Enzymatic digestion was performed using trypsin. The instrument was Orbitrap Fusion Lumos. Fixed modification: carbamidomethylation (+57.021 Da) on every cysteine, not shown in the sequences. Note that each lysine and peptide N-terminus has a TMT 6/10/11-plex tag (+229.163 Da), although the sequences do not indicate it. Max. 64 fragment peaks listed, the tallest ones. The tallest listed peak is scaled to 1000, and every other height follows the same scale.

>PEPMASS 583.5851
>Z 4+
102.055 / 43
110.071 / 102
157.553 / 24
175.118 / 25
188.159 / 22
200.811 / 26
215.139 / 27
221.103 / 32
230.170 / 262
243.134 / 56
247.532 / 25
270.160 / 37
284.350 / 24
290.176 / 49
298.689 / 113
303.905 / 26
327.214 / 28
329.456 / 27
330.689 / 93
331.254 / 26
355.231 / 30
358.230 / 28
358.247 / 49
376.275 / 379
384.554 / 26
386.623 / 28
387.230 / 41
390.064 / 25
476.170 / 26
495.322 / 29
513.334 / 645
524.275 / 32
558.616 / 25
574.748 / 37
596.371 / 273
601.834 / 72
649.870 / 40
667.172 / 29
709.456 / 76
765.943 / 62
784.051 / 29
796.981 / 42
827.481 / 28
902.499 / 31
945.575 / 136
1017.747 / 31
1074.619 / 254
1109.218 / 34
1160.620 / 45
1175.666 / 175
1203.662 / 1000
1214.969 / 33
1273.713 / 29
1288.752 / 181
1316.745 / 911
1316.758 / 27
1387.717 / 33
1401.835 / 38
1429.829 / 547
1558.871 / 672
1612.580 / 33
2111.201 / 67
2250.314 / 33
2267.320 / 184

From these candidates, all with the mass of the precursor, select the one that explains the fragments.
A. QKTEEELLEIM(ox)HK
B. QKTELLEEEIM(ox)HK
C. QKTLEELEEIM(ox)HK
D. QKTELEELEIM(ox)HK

QKTEEELLEIM(ox)HK (A).

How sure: 0.99
Marked peaks: 1203.662 (b6), 1316.745 (b7), 1558.871 (b9), 513.334 (y2), 1429.829 (b8), 376.275 (y1), 596.371 (y3-CH4SO), 230.170 (whole tag), 1074.619 (b5), 1288.752 (a7), 1175.666 (a6), 945.575 (b4), 298.689 (y3-CH4SO++), 110.071 (Imm-H), 330.689 (y3++), 709.456 (y4-CH4SO), 243.134 (internal EL), 358.247 (b2++), 102.055 (Imm-E), 387.230 (y4++), 649.870 (b7-H2O++), 1401.835 (a8), 902.499 (y5), 355.231 (y4-CH4SO++), 495.322 (y2-H2O), 827.481 (b10-H2O++), 358.230 (b1), 215.139 (internal EL-CO)